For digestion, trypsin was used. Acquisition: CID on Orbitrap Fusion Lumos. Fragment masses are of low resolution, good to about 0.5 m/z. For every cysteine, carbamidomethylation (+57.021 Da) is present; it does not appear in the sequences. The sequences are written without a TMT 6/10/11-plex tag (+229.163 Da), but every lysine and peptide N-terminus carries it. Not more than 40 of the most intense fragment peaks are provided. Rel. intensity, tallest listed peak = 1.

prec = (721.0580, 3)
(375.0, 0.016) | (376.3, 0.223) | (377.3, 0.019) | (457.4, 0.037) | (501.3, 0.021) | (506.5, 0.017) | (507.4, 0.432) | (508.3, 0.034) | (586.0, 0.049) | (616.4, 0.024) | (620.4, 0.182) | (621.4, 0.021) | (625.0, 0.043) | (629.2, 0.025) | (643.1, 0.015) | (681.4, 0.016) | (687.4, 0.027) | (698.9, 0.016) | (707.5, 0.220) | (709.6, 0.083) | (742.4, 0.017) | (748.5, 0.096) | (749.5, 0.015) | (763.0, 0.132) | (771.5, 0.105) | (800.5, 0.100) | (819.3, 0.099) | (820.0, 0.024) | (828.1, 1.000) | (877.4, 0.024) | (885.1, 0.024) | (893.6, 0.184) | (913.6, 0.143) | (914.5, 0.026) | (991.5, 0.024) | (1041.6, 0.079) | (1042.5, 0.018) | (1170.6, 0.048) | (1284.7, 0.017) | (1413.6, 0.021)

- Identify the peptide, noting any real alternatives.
  * EVNDLLQENEQLMK: near certain

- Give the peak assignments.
  y1: 376.3
y1 13C: 377.3
b6^2: 457.4
y2: 507.4
y2 13C: 508.3
b8^2: 586.0
y3: 620.4
y3 13C: 621.4
y8^2: 625.0
b4: 687.4
b10^2: 707.5
y4: 748.5
y4 13C: 749.5
b11^2: 771.5
b5: 800.5
b12-H2O^2 or b12-NH3^2: 819.3
b12^2: 828.1
y5: 877.4
b13^2: 893.6
b6: 913.6
b6 13C: 914.5
y6: 991.5
b7: 1041.6
b7 13C: 1042.5
b8: 1170.6
b9: 1284.7
b10: 1413.6

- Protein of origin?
  Centromere protein F (CENPF, P49454), residues 1145 to 1158.

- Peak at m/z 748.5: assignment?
  The ion at m/z 748.5 is y4, corresponding to the last 4 residues (QLMK), charge 1+.

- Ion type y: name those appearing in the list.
  y1, y2, y3, y4, y5, y6 and y8.